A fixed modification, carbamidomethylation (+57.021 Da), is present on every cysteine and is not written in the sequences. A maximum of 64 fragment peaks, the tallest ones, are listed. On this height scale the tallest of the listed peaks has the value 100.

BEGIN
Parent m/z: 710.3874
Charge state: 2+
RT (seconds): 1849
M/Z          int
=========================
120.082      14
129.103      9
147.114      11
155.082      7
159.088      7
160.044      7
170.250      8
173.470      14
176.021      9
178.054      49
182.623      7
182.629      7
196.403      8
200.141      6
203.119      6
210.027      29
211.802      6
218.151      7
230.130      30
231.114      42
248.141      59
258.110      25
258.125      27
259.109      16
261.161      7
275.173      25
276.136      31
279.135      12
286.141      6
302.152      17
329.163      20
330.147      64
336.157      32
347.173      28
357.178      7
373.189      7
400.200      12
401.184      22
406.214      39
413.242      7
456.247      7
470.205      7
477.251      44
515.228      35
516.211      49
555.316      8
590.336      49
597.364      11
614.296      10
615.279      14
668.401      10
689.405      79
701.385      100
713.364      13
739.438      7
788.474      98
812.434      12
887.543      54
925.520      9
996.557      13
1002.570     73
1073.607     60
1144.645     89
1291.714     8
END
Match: QFAADVVVLAMGAK (0.99)
Chemical formula: C64H106N16O18S
Calculated mass: 1418.7592 Da
Matched intensity: 78%
Cleavages seen: 13 of 13
Neutral mass: 1418.760 Da
Fragment annotation: 701.385 -> precursor-18(2+), 788.474 -> y8, 1144.645 -> y12, 689.405 -> y7, 1002.570 -> y10, 330.147 -> b3-17, 1073.607 -> y11, 248.141 -> a2, 887.543 -> y9, 516.211 -> b5-17, 590.336 -> y6, 477.251 -> y5, 406.214 -> y4, 515.228 -> b5-18, 276.136 -> b2, 347.173 -> b3, 258.125 -> b2-18, 275.173 -> y3, 258.110 -> internal AAD, 401.184 -> b4-17, 329.163 -> b3-18, 259.109 -> b2-17, 615.279 -> b6-17, 120.082 -> imm. F, 713.364 -> b7-18, 996.557 -> b10-18, 400.200 -> b4-18, 812.434 -> b8-18, 147.114 -> y1, 614.296 -> b6-18, 129.103 -> y1-18, 925.520 -> b9-18, 1291.714 -> y13, 218.151 -> y2, 413.242 -> internal DVVV, 357.178 -> internal AADV, 286.141 -> internal ADV, 200.141 -> y2-18

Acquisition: Sample organism: Candidatus Kuenenia stuttgartensis. The sample: run type: fraction series; strain: CSTR1; material: cell extract; extract: size exclusion fraction F17 (0.5 mL); fraction: F17. Digest: trypsin. Which instrument and fragmentation? Orbitrap Fusion and HCD.